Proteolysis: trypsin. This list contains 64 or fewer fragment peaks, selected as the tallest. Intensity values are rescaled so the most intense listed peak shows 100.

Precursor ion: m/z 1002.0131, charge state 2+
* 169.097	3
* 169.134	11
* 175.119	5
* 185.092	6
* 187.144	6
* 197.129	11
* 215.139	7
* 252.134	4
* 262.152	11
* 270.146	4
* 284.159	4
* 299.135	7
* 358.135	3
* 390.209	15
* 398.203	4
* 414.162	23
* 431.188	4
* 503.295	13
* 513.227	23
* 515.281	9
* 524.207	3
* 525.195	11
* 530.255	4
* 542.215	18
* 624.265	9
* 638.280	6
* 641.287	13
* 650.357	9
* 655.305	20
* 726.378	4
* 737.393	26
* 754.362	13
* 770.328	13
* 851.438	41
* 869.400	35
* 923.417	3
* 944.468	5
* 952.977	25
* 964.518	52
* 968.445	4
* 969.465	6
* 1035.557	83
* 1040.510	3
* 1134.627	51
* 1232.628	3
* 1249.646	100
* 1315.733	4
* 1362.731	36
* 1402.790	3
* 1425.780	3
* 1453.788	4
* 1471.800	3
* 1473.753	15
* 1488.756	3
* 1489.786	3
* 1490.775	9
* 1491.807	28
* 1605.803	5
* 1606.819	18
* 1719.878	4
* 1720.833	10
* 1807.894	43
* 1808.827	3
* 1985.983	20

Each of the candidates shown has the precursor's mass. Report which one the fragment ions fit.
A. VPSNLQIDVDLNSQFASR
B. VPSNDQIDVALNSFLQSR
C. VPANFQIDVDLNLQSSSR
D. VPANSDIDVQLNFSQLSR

B
Per candidate, the matched b and y ions number 7 for A, 22 for B, 3 for C and 7 for D.

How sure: 99%
Peak annotations: {"a2": 169.134, "y1": 175.119, "int PS": 185.092, "b2": 197.129, "y2": 262.152, "b3": 284.159, "int PSN": 299.135, "int NDQ": 358.135, "y3": 390.209, "b4": 398.203, "int PSND": 414.162, "y4": 503.295, "b5": 513.227, "b6-17": 624.265, "b6": 641.287, "y5": 650.357, "int PSNDQI": 655.305, "a7": 726.378, "y6": 737.393, "b7": 754.362, "y7": 851.438, "b8": 869.400, "y8": 964.518, "y9": 1035.557, "y10": 1134.627, "y11-17": 1232.628, "y11": 1249.646, "y12": 1362.731, "y13-17": 1473.753, "y13": 1490.775, "y14": 1605.803, "y15": 1719.878}